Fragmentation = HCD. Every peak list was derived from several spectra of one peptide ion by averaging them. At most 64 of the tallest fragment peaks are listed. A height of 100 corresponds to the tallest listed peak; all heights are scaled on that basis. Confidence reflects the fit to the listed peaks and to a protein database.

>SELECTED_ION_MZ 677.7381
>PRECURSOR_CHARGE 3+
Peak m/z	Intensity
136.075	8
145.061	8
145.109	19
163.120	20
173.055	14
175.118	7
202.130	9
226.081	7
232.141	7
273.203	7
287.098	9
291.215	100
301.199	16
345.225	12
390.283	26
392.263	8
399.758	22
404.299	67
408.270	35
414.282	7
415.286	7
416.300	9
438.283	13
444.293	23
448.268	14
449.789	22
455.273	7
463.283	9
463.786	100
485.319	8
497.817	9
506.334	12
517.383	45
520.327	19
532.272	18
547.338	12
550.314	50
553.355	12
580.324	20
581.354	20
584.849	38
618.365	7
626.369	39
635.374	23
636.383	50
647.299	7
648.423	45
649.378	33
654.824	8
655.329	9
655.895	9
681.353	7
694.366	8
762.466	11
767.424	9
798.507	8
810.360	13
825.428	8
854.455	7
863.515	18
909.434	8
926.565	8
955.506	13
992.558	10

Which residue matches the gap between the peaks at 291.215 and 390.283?
The gap amounts to 99.068; the matching residue is valine (V) at residue mass 99.068.

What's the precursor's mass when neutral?
Applying (m/z − 1.00728) × 3 yields 2030.192 Da.

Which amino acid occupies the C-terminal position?
K = lysine.

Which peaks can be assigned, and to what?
[(291.22, "y1"), (390.28, "y2"), (550.31, "y3"), (649.38, "y4"), (762.47, "y5"), (863.52, "y6"), (992.56, "y7"), (798.51, "b5"), (399.76, "b5++"), (926.57, "b6"), (463.79, "b6++"), (520.33, "b7++"), (584.85, "b8++"), (635.37, "b9++"), (273.20, "y1-H2O"), (455.27, "b6-NH3++"), (626.37, "b9-H2O++"), (145.11, "intact tag")]

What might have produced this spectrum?
[iTRAQ4plex]-K[iTRAQ4plex]LGPNQIETLVC[Carbamidomethyl]VK[iTRAQ4plex]
P(correct): 99%

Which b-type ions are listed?
b5, b6, b7, b8 and b9.

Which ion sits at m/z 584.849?
Ion b8++ is the peak at m/z 584.849: the first 8 residues (KLGPNQIE), charge 2+.

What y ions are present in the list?
y1, y2, y3, y4, y5, y6 and y7.